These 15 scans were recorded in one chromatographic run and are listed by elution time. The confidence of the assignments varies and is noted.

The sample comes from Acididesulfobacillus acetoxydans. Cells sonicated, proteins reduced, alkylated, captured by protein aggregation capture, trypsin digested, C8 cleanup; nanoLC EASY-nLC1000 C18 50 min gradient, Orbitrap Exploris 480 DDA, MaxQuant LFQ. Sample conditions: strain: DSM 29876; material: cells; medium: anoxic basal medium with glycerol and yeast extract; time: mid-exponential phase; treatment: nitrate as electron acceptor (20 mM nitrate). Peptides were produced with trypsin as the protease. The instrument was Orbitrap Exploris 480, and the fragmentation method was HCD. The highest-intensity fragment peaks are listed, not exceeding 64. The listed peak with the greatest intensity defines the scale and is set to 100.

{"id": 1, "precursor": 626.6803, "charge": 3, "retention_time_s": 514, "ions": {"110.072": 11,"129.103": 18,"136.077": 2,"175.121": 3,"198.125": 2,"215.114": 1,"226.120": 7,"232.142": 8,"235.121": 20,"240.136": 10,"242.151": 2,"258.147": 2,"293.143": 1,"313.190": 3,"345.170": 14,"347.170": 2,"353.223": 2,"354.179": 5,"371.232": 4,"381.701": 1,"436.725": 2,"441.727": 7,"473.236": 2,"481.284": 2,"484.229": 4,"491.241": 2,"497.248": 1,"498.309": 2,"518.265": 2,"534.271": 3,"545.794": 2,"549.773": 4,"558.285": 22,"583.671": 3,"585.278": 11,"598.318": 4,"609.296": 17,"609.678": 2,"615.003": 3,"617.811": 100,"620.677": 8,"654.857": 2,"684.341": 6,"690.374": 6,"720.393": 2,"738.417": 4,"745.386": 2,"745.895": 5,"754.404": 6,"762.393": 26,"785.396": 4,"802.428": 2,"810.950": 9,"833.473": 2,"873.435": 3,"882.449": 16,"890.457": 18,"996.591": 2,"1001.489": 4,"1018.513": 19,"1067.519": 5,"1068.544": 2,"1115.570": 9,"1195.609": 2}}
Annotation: 110.072 -> imm. H, 175.121 -> y(1), 215.114 -> y(2)-NH3, 232.142 -> y(2), 240.136 -> b(2)-H2O, 258.147 -> b(2), 293.143 -> y(5)++, 313.190 -> int. LQA, 347.170 -> y(3), 353.223 -> b(3)-H2O, 371.232 -> b(3), 441.727 -> y(8)++, 481.284 -> b(4)-H2O, 484.229 -> y(4), 497.248 -> y(9)-NH3++, 534.271 -> y(10)++, 583.671 -> y(16)+++, 585.278 -> y(5), 598.318 -> y(11)++, 620.677 -> precursor-H2O+++, 654.857 -> y(12)++, 684.341 -> y(6), 690.374 -> y(13)++, 745.895 -> y(14)-NH3++, 754.404 -> y(14)++, 785.396 -> y(7), 802.428 -> y(15)-NH3++, 810.950 -> y(15)++, 882.449 -> y(8), 996.591 -> b(9), 1067.519 -> y(10), 1195.609 -> y(11)
Ranked matches:
  EKLQALKGQPTVTHDGR | 99%
Probable second peptide in the scan: HPQQPFGSAAGR (2+, m/z 626.82): 235.121 -> b(2), 491.241 -> b(4), 762.393 -> y(8), 890.457 -> y(9), 1018.513 -> y(10), 1115.570 -> y(11)

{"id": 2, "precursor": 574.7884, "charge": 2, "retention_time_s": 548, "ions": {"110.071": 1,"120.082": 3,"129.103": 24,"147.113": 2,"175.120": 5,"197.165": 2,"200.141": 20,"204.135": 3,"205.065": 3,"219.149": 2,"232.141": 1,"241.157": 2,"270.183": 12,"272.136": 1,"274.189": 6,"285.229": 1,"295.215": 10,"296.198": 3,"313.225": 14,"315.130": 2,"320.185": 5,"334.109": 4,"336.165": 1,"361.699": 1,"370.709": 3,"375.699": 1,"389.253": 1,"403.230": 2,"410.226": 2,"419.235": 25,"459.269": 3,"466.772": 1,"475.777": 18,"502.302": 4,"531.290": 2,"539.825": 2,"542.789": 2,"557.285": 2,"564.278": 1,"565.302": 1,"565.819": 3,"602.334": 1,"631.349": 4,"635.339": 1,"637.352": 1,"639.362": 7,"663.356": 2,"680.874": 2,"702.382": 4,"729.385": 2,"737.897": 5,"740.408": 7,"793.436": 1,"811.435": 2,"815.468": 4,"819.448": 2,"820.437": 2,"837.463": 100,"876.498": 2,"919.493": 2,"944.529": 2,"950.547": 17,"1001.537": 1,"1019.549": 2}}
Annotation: 129.103 -> y(1)-H2O, 147.113 -> y(1), 205.065 -> b(2), 334.109 -> b(3), 542.789 -> precursor-CH4SO++, 631.349 -> y(6), 702.382 -> y(7), 815.468 -> y(8), 1001.537 -> y(10)
Ranked matches:
  M[Oxidation]GELAGQEAVK | 90%
Probable second peptide in the scan: AKLPTHVEVR (2+, m/z 575.34): 175.120 -> y(1), 200.141 -> b(2), 274.189 -> y(2), 313.225 -> b(3), 403.230 -> y(3), 502.302 -> y(4), 639.362 -> y(5), 740.408 -> y(6), 837.463 -> y(7), 876.498 -> b(8), 950.547 -> y(8)

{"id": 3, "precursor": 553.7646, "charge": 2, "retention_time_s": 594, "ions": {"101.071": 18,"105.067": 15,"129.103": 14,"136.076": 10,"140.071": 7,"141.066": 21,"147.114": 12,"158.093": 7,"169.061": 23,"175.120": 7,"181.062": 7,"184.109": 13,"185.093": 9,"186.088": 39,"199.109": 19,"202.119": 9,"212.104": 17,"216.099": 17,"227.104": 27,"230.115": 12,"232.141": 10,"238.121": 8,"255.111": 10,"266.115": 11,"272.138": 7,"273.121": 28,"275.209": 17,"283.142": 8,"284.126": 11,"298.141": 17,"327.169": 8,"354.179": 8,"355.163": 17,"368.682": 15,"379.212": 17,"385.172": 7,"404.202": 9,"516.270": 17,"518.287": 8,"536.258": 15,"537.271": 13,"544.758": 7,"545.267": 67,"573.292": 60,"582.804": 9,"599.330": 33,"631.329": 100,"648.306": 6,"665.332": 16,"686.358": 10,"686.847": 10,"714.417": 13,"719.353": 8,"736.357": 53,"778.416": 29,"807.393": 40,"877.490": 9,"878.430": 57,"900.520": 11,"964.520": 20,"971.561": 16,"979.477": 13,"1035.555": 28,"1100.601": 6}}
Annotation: 101.071 -> a(1), 129.103 -> y(1)-H2O, 147.114 -> y(1), 158.093 -> a(2), 169.061 -> b(2)-NH3, 186.088 -> b(2), 544.758 -> precursor-H2O++, 719.353 -> y(7)
Ranked matches:
  QGMASGDELAK | 90%

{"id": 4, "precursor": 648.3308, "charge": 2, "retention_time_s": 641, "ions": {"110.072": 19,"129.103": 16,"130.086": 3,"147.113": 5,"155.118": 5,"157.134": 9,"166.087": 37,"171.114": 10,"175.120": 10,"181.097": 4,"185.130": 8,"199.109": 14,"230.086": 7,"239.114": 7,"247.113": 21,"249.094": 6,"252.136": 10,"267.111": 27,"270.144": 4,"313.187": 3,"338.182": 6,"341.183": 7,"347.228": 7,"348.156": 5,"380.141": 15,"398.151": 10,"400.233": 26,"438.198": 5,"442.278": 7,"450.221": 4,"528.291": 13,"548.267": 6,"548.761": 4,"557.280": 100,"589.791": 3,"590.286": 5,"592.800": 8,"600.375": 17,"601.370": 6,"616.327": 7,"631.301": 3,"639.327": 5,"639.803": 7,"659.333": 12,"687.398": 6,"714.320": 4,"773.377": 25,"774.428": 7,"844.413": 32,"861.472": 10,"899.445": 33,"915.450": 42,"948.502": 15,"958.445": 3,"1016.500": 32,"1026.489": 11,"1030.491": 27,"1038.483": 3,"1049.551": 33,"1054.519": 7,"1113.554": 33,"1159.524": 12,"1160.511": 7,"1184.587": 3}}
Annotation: 129.103 -> y(1)-H2O, 130.086 -> y(1)-NH3, 147.113 -> y(1), 247.113 -> b(2), 347.228 -> y(3), 348.156 -> b(3), 589.791 -> y(12)-H2O++, 590.286 -> y(12)-NH3++, 600.375 -> y(6), 616.327 -> precursor-CH4SO++, 639.327 -> precursor-H2O++, 687.398 -> y(7), 774.428 -> y(8), 861.472 -> y(9), 948.502 -> y(10), 1049.551 -> y(11)
Ranked matches:
  VM[Oxidation]TSSSSPGVSLK | 99%

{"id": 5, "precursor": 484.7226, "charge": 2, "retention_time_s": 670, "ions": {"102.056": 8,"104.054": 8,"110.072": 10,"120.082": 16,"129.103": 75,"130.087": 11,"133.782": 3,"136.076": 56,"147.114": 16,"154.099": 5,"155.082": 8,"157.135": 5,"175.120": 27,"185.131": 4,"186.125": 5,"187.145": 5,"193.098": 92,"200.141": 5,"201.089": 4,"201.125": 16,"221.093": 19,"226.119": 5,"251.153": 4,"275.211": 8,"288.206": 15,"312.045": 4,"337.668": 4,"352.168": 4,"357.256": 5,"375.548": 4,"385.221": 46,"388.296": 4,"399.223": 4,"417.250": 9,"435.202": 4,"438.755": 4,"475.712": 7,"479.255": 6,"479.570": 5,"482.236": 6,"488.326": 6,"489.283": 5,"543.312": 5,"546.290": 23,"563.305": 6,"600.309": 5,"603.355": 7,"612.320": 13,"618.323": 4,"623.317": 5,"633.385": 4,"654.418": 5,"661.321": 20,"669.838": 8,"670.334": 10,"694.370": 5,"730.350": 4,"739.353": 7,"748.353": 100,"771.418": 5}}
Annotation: 102.056 -> imm. E, 136.076 -> imm. Y, 175.120 -> y(1), 193.098 -> a(2), 221.093 -> b(2), 288.206 -> y(2), 417.250 -> y(3), 546.290 -> y(4), 661.321 -> y(5), 748.353 -> y(6)
Ranked matches:
  GYSDEELR | 99%

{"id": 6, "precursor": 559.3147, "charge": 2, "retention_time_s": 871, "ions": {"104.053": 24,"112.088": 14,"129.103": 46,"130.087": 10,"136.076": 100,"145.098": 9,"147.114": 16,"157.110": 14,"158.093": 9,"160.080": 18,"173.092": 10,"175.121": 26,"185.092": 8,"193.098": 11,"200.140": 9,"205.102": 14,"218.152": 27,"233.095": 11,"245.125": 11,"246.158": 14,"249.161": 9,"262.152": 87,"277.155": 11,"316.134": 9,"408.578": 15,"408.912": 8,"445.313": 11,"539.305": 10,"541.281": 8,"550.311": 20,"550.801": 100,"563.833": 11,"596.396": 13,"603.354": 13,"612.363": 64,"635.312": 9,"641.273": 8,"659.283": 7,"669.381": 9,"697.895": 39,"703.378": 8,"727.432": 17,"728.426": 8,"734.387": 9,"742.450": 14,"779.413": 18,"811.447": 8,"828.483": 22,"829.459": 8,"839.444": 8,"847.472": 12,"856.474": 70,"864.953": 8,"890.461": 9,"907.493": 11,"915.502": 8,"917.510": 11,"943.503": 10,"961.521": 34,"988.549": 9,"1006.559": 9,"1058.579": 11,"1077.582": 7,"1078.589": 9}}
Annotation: 104.053 -> imm. M, 112.088 -> imm. R-NH3, 157.110 -> y(1)-H2O, 158.093 -> y(1)-NH3, 175.121 -> y(1), 245.125 -> y(2)-NH3, 262.152 -> y(2), 550.311 -> precursor-H2O++, 550.801 -> precursor-NH3++, 596.396 -> b(5), 635.312 -> y(5), 727.432 -> b(6), 734.387 -> y(6), 828.483 -> a(7), 829.459 -> y(7)-H2O, 839.444 -> b(7)-NH3, 847.472 -> y(7), 856.474 -> b(7), 943.503 -> b(8), 961.521 -> y(8)
Ranked matches:
  RNLVLMESR | 99%

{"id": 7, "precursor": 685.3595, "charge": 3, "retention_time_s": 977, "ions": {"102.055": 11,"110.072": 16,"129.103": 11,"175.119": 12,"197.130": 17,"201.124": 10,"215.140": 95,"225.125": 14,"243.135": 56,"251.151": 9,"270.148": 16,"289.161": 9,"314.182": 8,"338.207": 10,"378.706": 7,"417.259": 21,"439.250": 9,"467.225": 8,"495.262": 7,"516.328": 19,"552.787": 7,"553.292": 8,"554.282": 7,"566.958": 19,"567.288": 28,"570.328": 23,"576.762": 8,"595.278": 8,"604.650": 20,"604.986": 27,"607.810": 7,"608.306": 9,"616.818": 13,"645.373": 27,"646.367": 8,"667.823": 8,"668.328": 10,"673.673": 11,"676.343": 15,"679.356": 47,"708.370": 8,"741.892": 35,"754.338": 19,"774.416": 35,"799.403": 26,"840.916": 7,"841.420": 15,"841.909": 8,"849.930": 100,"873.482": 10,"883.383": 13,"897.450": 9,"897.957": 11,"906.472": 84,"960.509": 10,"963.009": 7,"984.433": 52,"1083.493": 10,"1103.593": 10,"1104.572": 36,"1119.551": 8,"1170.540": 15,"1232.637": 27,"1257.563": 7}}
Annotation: 102.055 -> a(1), 110.072 -> imm. H, 175.119 -> y(1), 215.140 -> a(2), 225.125 -> b(2)-H2O, 243.135 -> b(2), 251.151 -> int. LH, 289.161 -> y(2), 314.182 -> y(5)-H2O++, 338.207 -> b(3)-H2O, 378.706 -> y(6)-H2O++, 417.259 -> y(3), 439.250 -> b(4)-H2O, 467.225 -> int. TDLH, 495.262 -> b(9)-H2O++, 516.328 -> y(4), 552.787 -> y(10)++, 553.292 -> y(10)++ M+1, 554.282 -> b(5)-H2O, 566.958 -> y(15)+++, 567.288 -> y(15)+++ M+1, 604.650 -> y(16)+++, 604.986 -> y(16)+++ M+1, 607.810 -> y(11)-H2O++, 608.306 -> y(11)-NH3++, 616.818 -> y(11)++, 645.373 -> y(5), 676.343 -> y(12)-H2O++, 679.356 -> precursor-H2O+++, 741.892 -> y(13)++, 774.416 -> y(6), 799.403 -> y(14)++, 840.916 -> y(15)-H2O++, 841.420 -> y(15)-NH3++, 849.930 -> y(15)++, 873.482 -> y(7), 897.957 -> y(16)-NH3++, 906.472 -> y(16)++, 960.509 -> y(8), 963.009 -> y(17)++, 1104.572 -> y(10), 1232.637 -> y(11)
Ranked matches:
  ELITDLHQGSSVEEVKNR | 99%
Probable second peptide in the scan: LSSVTESEEFSR (2+, m/z 685.83): 201.124 -> b(2), 754.338 -> y(6), 883.383 -> y(7), 984.433 -> y(8), 1170.540 -> y(10), 1257.563 -> y(11)

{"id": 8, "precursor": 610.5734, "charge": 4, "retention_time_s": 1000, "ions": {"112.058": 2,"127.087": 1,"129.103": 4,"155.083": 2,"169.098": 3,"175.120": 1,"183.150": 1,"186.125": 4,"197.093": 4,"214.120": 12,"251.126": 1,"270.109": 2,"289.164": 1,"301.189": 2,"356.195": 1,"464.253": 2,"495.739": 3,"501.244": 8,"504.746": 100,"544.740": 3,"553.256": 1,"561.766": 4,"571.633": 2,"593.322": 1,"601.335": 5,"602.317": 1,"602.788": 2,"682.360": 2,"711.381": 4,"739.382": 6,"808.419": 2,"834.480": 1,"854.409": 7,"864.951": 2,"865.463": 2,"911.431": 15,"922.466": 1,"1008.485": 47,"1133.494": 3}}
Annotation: 175.120 -> y(1), 251.126 -> y(5)++, 289.164 -> y(3), 356.195 -> y(7)++, 501.244 -> y(5), 711.381 -> y(7), 808.419 -> b(15)++, 922.466 -> y(9)-NH3
Ranked matches:
  KTEAEKTGPEKTTVDIPLPDGGR | 60%
  something else | 40%
Probable second peptide in the scan: VNPGDGAFYGPK (2+, m/z 611.30): 214.120 -> b(2), 301.189 -> y(3), 464.253 -> y(4), 682.360 -> y(6), 739.382 -> y(7), 854.409 -> y(8), 911.431 -> y(9), 1008.485 -> y(10)

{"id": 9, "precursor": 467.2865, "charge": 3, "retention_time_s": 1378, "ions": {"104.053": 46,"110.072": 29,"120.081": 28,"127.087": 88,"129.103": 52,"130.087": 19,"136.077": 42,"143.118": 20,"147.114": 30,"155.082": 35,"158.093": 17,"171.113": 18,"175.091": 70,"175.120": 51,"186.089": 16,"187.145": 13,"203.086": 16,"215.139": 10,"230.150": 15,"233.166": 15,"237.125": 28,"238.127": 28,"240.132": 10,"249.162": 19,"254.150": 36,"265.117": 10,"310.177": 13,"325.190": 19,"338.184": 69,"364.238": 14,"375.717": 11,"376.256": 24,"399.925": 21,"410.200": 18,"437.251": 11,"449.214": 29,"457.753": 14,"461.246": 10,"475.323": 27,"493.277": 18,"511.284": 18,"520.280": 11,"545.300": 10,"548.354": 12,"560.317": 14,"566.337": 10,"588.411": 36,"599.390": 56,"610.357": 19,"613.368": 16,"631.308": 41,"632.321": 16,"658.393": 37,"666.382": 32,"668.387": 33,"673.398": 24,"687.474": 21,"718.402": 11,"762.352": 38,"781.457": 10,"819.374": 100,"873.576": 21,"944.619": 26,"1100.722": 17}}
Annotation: 104.053 -> imm. M, 129.103 -> y(1)-H2O, 130.087 -> y(1)-NH3, 147.114 -> y(1), 175.091 -> a(2), 203.086 -> b(2), 254.150 -> int. PGV, 325.190 -> int. PGVA, 376.256 -> y(3), 399.925 -> y(12)+++, 475.323 -> y(4), 588.411 -> y(5), 599.390 -> y(12)++, 687.474 -> y(6), 873.576 -> y(8), 944.619 -> y(9), 1100.722 -> y(11)
Ranked matches:
  AMPGVASVVLVTKK | 99%

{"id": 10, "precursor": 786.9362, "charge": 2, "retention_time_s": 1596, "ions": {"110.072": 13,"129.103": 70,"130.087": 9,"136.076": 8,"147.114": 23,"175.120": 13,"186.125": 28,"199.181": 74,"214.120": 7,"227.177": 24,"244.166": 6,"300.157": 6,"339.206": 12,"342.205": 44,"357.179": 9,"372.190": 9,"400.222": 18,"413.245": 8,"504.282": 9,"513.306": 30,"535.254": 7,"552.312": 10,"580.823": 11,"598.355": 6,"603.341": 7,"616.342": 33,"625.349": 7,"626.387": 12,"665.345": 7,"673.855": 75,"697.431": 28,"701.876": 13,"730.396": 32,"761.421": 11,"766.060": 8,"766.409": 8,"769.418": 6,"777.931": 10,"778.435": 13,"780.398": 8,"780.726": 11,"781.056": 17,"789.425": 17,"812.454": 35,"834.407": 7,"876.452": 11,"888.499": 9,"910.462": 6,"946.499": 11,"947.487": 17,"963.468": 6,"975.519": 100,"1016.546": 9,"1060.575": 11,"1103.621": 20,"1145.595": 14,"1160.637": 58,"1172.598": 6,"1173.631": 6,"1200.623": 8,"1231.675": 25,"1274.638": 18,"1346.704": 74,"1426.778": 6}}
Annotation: 175.120 -> y(1), 400.222 -> y(3)-NH3, 504.282 -> y(4), 603.341 -> y(5), 701.876 -> y(11)++, 766.409 -> b(7)-H2O, 777.931 -> precursor-H2O++, 778.435 -> precursor-H2O++ M+1, 789.425 -> y(6), 888.499 -> y(7), 1016.546 -> y(8), 1145.595 -> y(9), 1274.638 -> y(10)
Ranked matches:
  GLKEEQVWVSLER | 90%

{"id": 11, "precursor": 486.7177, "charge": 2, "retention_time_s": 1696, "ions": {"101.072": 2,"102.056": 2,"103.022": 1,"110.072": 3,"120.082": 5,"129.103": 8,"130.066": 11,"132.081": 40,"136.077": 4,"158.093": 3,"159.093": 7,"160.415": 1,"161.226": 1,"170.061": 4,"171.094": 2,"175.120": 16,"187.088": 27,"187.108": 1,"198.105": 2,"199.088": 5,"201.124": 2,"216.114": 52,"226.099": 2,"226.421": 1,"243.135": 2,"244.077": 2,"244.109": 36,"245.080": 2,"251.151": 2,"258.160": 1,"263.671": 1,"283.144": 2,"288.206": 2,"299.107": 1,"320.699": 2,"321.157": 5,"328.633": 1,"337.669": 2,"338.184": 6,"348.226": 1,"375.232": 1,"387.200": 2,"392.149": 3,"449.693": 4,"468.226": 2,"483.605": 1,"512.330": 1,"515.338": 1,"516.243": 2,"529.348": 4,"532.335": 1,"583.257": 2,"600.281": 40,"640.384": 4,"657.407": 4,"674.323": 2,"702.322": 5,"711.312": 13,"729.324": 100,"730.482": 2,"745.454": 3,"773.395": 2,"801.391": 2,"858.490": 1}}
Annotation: 102.056 -> imm. E, 120.082 -> imm. F, 136.077 -> imm. Y, 158.093 -> y(1)-NH3, 159.093 -> imm. W, 175.120 -> y(1), 216.114 -> a(2), 226.099 -> b(2)-H2O, 244.109 -> b(2), 245.080 -> int. ED, 321.157 -> y(2)-NH3, 338.184 -> y(2), 392.149 -> int. EDF, 449.693 -> y(6)-NH3++, 468.226 -> y(3)-NH3, 583.257 -> y(4)-NH3, 600.281 -> y(4), 711.312 -> y(5)-H2O, 729.324 -> y(5)
Ranked matches:
  GWEDFYR | 99%
Probable second peptide in the scan: TEREWVQQLLR (3+, m/z 486.60): 288.206 -> y(2), 387.200 -> b(3), 516.243 -> b(4), 529.348 -> y(4), 657.407 -> y(5), 702.322 -> b(5), 801.391 -> b(6)

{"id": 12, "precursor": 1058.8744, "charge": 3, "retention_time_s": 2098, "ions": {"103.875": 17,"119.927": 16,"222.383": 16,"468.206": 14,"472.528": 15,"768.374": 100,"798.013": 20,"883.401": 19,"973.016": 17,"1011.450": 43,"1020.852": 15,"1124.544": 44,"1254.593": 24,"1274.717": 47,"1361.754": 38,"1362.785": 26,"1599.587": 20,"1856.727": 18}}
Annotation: 768.374 -> y(6), 883.401 -> y(7), 1011.450 -> y(8), 1124.544 -> y(9), 1274.717 -> b(12), 1361.754 -> b(13)
Ranked matches:
  AGLLYADRITTVSPTYAQEIQDPFYGER | 60%
  something else | 40%

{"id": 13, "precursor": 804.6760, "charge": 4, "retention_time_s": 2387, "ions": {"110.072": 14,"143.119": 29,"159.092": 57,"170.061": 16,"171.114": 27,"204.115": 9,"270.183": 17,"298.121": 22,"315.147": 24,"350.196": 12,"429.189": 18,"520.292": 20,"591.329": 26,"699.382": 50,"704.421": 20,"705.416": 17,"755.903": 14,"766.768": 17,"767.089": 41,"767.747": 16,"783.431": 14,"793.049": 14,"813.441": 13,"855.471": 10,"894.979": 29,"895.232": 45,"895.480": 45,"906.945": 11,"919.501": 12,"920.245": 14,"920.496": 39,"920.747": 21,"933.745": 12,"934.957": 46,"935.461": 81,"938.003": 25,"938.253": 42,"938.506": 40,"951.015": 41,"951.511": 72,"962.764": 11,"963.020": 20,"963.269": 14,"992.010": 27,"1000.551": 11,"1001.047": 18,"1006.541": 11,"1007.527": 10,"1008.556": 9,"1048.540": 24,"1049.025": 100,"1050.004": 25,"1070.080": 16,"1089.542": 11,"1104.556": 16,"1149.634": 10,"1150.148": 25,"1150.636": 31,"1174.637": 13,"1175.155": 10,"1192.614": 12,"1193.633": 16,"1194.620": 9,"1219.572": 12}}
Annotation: 110.072 -> imm. H, 159.092 -> imm. W, 350.196 -> y(6)++, 520.292 -> y(10)++, 699.382 -> y(6), 855.471 -> y(8), 1193.633 -> y(12)-H2O, 1194.620 -> y(12)-NH3
Ranked matches:
  GGAEWLADQLHGKGNIILMDGLAGVPAENIR | 60%
  something else | 40%

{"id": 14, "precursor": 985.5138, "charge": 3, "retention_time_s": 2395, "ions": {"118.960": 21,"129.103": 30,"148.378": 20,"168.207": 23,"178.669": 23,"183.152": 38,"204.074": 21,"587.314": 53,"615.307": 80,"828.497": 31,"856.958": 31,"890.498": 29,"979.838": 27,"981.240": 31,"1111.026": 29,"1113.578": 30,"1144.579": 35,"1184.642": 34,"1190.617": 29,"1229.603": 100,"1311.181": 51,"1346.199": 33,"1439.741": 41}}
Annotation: 587.314 -> y(5), 615.307 -> y(11)++, 979.838 -> precursor-NH3+++, 1190.617 -> b(11), 1229.603 -> y(11), 1439.741 -> y(13)
Ranked matches:
  MFTFVSVAHLGPEVPIPTDESLPESVR | 60%
  something else | 40%

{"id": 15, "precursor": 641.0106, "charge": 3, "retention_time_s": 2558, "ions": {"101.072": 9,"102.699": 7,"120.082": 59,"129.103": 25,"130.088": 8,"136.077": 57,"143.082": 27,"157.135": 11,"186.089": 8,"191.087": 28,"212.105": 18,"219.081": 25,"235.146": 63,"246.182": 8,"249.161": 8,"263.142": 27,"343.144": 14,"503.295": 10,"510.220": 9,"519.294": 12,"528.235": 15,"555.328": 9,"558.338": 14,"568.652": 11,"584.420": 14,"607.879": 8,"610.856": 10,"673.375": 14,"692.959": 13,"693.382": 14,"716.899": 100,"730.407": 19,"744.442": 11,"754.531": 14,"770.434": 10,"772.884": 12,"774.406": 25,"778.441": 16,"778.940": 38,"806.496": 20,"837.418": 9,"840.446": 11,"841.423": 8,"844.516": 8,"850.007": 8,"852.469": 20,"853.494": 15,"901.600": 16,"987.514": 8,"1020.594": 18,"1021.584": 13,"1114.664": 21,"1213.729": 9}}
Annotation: 101.072 -> imm. Q, 120.082 -> imm. F, 191.087 -> a(2), 219.081 -> b(2), 503.295 -> y(4), 519.294 -> y(14)+++, 744.442 -> y(6), 778.441 -> y(14)++, 1114.664 -> y(10), 1213.729 -> y(11)
Ranked matches:
  SMFPNMVSGILQIAKER | 90%